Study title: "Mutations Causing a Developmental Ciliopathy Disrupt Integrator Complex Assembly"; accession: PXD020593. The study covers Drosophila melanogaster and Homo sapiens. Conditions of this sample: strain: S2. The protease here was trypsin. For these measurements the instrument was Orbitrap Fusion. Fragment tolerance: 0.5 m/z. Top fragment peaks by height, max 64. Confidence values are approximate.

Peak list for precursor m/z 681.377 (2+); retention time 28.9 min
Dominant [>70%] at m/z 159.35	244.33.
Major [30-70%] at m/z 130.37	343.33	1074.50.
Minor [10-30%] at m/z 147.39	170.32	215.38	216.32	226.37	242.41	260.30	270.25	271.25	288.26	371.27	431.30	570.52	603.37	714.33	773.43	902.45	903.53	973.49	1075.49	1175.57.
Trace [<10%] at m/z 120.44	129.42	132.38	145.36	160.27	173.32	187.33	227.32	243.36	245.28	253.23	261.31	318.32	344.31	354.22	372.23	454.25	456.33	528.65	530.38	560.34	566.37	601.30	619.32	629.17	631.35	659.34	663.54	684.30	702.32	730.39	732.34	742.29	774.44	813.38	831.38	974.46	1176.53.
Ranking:
- WTTAEGLFIVPK, 0.99
Molecular formula: C66H100N14O17
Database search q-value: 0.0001
Protein: GH21273p (BEST:LD29996, Q9VNA3)
Residues: 191-202
Fragment ions:
| m/z | ion |
|---|---|
| 244.33 | y2 |
| 260.30 | a2 |
| 270.25 | b2-H2O |
| 288.26 | b2 |
| 343.33 | y3 |
| 371.27 | b3-H2O |
| 372.23 | b3-H2O isotope |
| 456.33 | y4 |
| 603.37 | y5 |
| 773.43 | y7 |
| 774.44 | y7 isotope |
| 902.45 | y8 |
| 903.53 | y8 isotope |
| 973.49 | y9 |
| 974.46 | y9 isotope |
| 1074.50 | y10 |
| 1075.49 | y10 isotope |
| 1175.57 | y11 |
| 1176.53 | y11 isotope |